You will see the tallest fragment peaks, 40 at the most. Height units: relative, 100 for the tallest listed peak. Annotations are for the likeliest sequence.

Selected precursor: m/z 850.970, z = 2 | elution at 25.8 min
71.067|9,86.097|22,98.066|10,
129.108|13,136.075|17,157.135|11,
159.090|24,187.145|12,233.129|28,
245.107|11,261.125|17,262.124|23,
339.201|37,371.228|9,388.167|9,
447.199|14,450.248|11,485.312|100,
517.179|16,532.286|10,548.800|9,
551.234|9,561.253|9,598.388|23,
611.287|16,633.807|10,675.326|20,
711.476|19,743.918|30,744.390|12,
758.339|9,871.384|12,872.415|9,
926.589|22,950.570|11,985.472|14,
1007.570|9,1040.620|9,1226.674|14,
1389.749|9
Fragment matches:
L/I immonium: 86.097
Y immonium: 136.075
W immonium: 159.090
a2: 187.145
internal PY-CO: 233.129
internal PY: 261.125
internal IPQ: 339.201
y3-NH3: 371.228
internal PYW: 447.199
y4: 485.312
internal PYWN: 561.253
y5: 598.388
y6: 711.476
y12++: 743.918
b6-NH3: 758.339
b7-H2O: 871.384
b7-NH3: 872.415
y8: 926.589
y9: 1040.620
y10: 1226.674
y11: 1389.749
Peptide call: TLPYWNNTIIPQLK - 0.99
Modifications: none
Elemental formula: C81H125N19O21
Calculated mass: 1699.9297 Da
Cleavages seen: 8 of 13
Protein's organism: Apis mellifera
Order taken from the database: T1-L2, N7-T8, P11-K14

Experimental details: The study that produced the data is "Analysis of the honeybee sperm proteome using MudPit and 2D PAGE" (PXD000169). Taxon: Apis mellifera. Sample conditions: material: sperm; time: adult male, 2-3 weeks after emergence; method: MudPIT, strong cation exchange then C18, Agilent QTOF. The digest was prepared with trypsin.